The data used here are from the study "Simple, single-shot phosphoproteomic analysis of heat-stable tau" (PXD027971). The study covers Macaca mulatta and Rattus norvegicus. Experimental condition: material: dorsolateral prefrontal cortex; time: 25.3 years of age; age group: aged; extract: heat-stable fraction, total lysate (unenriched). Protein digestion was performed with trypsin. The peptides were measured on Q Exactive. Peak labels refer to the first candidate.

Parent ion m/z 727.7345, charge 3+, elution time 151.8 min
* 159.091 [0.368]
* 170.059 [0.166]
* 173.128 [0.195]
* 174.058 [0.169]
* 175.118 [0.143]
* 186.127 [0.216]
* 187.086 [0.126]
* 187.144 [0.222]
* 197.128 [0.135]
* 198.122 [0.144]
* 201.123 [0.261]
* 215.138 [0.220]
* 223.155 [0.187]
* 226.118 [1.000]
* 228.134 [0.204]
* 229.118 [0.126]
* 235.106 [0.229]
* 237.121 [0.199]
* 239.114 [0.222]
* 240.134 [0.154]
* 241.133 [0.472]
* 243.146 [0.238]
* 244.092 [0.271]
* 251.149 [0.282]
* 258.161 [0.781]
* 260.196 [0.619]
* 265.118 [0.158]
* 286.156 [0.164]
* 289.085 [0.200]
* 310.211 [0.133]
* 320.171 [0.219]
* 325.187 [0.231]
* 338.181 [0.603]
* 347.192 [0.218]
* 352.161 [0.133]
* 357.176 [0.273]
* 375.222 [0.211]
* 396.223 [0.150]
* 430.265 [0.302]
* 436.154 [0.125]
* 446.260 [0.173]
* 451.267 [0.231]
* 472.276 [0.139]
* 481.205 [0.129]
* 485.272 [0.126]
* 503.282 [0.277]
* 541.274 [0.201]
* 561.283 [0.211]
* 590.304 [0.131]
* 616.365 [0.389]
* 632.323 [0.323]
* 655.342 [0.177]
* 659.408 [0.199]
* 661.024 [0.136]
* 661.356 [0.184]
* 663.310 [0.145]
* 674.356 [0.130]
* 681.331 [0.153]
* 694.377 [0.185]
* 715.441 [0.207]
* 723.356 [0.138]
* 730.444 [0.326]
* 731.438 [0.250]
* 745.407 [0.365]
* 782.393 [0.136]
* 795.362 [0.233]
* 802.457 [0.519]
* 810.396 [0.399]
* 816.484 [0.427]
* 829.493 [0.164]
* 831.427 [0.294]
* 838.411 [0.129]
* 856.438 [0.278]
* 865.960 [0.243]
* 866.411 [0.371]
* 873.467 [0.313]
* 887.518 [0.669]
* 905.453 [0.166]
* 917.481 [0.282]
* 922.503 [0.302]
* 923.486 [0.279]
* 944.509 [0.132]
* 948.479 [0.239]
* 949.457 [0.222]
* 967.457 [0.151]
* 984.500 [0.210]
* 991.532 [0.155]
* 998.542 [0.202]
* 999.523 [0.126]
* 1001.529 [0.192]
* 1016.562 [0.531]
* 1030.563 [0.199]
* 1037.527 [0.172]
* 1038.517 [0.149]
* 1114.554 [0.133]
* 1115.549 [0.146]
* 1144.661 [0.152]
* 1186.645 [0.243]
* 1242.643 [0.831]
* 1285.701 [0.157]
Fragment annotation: 260.20 y2, 375.22 y3, 503.28 y4, 616.37 y5, 715.44 y6, 816.48 y7, 887.52 y8, 1016.56 y9, 1144.66 y10, 865.96 y15++, 922.50 y16++, 661.02 y17+++, 201.12 b2, 338.18 b3, 451.27 b4, 810.40 b7, 923.49 b8, 1037.53 b9, 485.27 y4-H2O, 998.54 y9-H2O, 999.52 y9-NH3, 320.17 b3-H2O, 674.36 b12-H2O++, 173.13 a2, 357.18 internal ELN, 661.36 y17+++ 13C
Top hit: VTHLTEELNKEATVIQDLK
Confidence: fairly high, 90%
Molecular formula: C95H161N25O33 | Intensity explained: 30% | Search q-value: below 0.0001 | Protein match: Early endosome antigen 1 (EEA1, A0A5F7ZEM7) | Location: 235-253 | Organism: Macaca mulatta